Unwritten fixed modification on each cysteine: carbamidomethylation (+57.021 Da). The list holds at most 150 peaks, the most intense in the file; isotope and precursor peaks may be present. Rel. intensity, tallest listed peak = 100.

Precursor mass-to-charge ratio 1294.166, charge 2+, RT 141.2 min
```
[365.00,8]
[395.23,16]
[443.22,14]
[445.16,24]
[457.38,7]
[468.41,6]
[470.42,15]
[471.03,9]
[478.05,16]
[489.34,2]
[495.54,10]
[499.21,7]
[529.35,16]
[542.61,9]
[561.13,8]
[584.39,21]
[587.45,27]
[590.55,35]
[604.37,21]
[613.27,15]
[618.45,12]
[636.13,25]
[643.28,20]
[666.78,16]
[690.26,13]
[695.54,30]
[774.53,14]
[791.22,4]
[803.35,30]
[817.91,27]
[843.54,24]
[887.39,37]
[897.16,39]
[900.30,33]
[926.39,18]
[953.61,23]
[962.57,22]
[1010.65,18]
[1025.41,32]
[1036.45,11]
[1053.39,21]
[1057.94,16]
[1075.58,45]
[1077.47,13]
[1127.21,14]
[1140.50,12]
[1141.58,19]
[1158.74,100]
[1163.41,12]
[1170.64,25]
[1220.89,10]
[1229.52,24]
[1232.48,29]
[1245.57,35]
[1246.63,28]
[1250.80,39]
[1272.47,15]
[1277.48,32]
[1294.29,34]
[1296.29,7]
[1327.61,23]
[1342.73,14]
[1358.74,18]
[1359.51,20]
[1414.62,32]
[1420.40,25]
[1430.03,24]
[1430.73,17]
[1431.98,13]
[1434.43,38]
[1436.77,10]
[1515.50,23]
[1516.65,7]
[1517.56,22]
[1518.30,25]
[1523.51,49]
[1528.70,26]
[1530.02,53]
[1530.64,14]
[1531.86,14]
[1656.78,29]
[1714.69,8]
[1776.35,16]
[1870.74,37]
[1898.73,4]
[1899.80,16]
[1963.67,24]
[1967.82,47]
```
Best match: (pyro)-QAFDDEELKVALGLNSANSINISR
Match probability: 99%
Monoisotopic mass: 2586.2926 Da | Matched intensity: 25% | Backbone bonds with an ion: 10 of 23 | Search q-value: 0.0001 | Measured neutral mass: 2586.317 Da | Residues whose order the peaks leave open: Q1-D4, D5-L8, G13-L14, N15-A17, S19-I20, N21-R24
Assigned peaks: 1158.74 b10 | 1967.82 b19-H2O | 1075.58 y10 | 1245.57 y12 | 803.35 y7 | 1656.78 y16 | 1246.63 y12 isotope | 1528.70 y15 | 1170.64 y11-H2O | 445.16 b4 | 1229.52 b11 | 1141.58 b10-NH3 | 1358.74 y13 | 1342.73 b12 | 1140.50 b10-H2O | 1898.73 b18 | 489.34 y4

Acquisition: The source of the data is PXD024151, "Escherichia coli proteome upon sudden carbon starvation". organism=Escherichia coli. The sample: material: cells. Enzyme: trypsin. Fragmentation was carried out by CID, with LTQ Orbitrap Elite as the instrument. MS2 resolution: low (0.5 m/z tolerance).